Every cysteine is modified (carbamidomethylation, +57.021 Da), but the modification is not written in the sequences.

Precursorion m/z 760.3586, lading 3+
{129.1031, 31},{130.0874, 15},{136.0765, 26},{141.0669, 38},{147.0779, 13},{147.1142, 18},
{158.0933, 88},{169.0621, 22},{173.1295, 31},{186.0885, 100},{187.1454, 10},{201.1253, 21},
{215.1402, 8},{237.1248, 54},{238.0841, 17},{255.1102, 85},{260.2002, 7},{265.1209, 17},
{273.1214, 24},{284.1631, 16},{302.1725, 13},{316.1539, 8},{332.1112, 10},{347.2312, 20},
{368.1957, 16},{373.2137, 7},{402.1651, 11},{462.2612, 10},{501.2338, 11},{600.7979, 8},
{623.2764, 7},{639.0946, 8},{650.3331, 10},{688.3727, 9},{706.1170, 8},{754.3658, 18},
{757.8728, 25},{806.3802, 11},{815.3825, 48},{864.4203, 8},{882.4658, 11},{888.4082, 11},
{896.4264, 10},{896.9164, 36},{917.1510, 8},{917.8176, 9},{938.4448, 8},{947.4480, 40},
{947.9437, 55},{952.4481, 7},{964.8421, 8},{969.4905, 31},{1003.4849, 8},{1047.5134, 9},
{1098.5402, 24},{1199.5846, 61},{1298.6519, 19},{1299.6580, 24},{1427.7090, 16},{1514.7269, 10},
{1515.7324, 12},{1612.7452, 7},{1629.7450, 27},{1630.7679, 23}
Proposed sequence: NASITYN(+0.98)SEVTESKYEDSLK
Reliability: confident, 99%
Competing matches: -
Modified residues: deamidation on N7
Elemental formula: C97H151N23O40
Share of listed intensity explained: 84%
Cleavages seen: 17 of 19
Protein: Kinesin-like protein KIF20B isoform X1 (LOC113499871, A0A7E5W7P1)
Protein positions: 723-742
Organism: Trichoplusia ni
Observed mass: 2278.054 Da
Stretches of unproven order: N1-A2, Y15-E16
Marked peaks: 129.1031: y1-H2O, 130.0874: y1-NH3, 136.0765: Imm-Y, 147.1142: y1, 158.0933: a2, 169.0621: b2-NH3, 173.1295: int SI-CO, 186.0885: b2, 187.1454: int IT-CO, 201.1253: int SI, 215.1402: int IT, 237.1248: int TY-CO, 255.1102: b3-H2O, 260.2002: y2, 265.1209: int TY, 273.1214: b3, 284.1631: int SIT-H2O, 302.1725: int SIT, 316.1539: int SEV, 332.1112: int N(+0.98)SE, 347.2312: y3, 368.1957: b4-H2O, 373.2137: int ASIT, 462.2612: y4, 754.3658: y6, 757.8728: y13^2, 806.3802: y14-H2O^2, 815.3825: y14^2, 882.4658: y7, 888.4082: y15-NH3^2, 896.9164: y15^2, 938.4448: y16-H2O^2, 947.4480: y16^2, 947.9437: y16^2 13C, 969.4905: y8, 1047.5134: y18^2, 1098.5402: y9, 1199.5846: y10, 1298.6519: y11, 1299.6580: y11 13C, 1427.7090: y12, 1514.7269: y13, 1515.7324: y13 13C, 1612.7452: y14-NH3, 1629.7450: y14

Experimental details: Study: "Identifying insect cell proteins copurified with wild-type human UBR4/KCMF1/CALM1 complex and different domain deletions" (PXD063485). Material from Trichoplusia ni was analysed. The sample: strain: High Five cells; material: purified recombinant human UBR4/KCMF1/CALM1 complex with copurified insect proteins; extract: HisTrap affinity and size-exclusion purification. Digest: trypsin. Fragment spectra were generated by HCD and measured on Orbitrap Exploris 480.